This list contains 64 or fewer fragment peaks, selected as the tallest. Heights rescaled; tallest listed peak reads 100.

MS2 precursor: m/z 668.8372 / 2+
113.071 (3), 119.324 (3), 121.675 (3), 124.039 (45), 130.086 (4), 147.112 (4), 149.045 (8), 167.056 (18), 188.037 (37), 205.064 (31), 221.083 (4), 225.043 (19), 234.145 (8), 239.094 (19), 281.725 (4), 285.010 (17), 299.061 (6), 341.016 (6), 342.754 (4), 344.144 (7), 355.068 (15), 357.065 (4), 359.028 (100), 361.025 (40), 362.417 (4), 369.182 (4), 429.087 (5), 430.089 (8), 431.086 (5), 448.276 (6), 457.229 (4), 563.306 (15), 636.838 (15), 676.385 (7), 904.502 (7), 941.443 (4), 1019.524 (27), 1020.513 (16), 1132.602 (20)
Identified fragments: 147.112 [y1]; 234.145 [y2]; 448.276 [y4]; 563.306 [y5]; 676.385 [y6]; 904.502 [y8]; 1019.524 [y9]; 1132.602 [y10]; 205.064 [b2]; 130.086 [y1-NH3]; 636.838 [precursor-CH4SO++]; 344.144 [LDD internal]; 457.229 [LDDL internal]
Peptide matches:
  GM[Oxidation]LDDLIDTLSK: 99%
PTMs: oxidation on M2 | Formula: C56H97N13O22S | Precursor error: +0.5 ppm | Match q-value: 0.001 | From protein: Membrane protein (CD630_14710, Q18BZ0) | Observed mass: 1335.660 Da | Residues the ladder does not order: G1-M2, D5-L6, T9-L10

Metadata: Sample origin: Clostridioides difficile 630. Sample details: strain: 630Δerm; genotype: wild type; material: cells; medium: brain heart infusion; treatment: none (control, before nisin); time: 0 min; extract: membrane fraction; method: Q Exactive, top10 DDA. The peptides come from proteins digested with trypsin. Fragmentation = HCD.